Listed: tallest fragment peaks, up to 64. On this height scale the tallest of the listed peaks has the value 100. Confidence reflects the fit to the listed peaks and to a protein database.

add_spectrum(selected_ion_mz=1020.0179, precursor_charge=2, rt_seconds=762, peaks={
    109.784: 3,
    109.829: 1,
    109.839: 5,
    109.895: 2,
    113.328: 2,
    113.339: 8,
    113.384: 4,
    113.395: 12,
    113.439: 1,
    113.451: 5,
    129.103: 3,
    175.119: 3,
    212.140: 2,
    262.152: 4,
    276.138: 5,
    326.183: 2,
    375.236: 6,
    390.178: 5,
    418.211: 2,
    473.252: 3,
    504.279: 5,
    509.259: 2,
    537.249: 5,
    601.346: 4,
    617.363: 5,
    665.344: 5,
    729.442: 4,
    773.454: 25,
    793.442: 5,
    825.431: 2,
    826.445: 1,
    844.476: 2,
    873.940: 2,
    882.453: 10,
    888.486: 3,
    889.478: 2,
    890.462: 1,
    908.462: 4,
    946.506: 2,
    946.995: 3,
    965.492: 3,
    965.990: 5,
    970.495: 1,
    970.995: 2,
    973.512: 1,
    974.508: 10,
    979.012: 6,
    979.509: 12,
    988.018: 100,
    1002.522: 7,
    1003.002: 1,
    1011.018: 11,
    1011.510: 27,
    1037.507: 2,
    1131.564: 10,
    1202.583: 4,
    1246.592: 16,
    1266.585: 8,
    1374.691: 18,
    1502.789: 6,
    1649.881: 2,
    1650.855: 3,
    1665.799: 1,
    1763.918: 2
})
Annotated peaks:
y_1	175.119
y_2	262.152
y_3	375.236
y_4	504.279
y_5	617.363
y_7	773.454
y_8	888.486
y_9	1002.522
y_10	1131.564
y_11	1246.592
y_12	1374.691
y_13	1502.789
y_14 2+	825.431
y_15	1763.918
y_15 2+	882.453
y_16 2+	946.506
b_2	276.138
b_3	390.178
b_4	537.249
b_5	665.344
b_6	793.442
b_7	908.462
b_8	1037.507
b_10	1266.585
y_15-NH3 2+	873.940
b_2-CH4SO	212.140
b_3-CH4SO	326.183
b_4-CH4SO	473.252
b_5-CH4SO	601.346
b_6-CH4SO	729.442
b_7-CH4SO	844.476
b_7-H2O	890.462
b_8-CH4SO	973.512
b_10-CH4SO	1202.583
a_4	509.259
prec-CH4SO 2+	988.018
prec-H2O 2+	1011.018
prec-NH3 2+	1011.510
Top hit: M[+15.9949]KNFKKDENDGVIEISR
Confidence: near certain
Modifications: oxidation on M1
Formula: C86H143N25O30S
Calculated monoisotopic mass: 2038.0153 Da
Explained intensity: 76%
Bond coverage: 15 of 16
Organism: Methanococcus maripaludis

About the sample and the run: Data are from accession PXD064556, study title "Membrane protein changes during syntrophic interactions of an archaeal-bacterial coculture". The study's record names Nitratidesulfovibrio vulgaris str. Hildenborough and Methanococcus maripaludis S2. Stationary-phase cells pelleted, washed, sonicated in Tris; 100 µg protein reduced, alkylated and trypsin-digested by protein aggregation capture; peptides analysed by EASY nanoLC1000 with Orbitrap Exploris 480 MS/MS, label-free. Recorded for this sample: treatment: monoculture; material: whole cells; medium: CCMA medium, anaerobic, 37 °C; time: stationary phase. Digested with trypsin. Which instrument and fragmentation? Orbitrap Exploris 480 and HCD.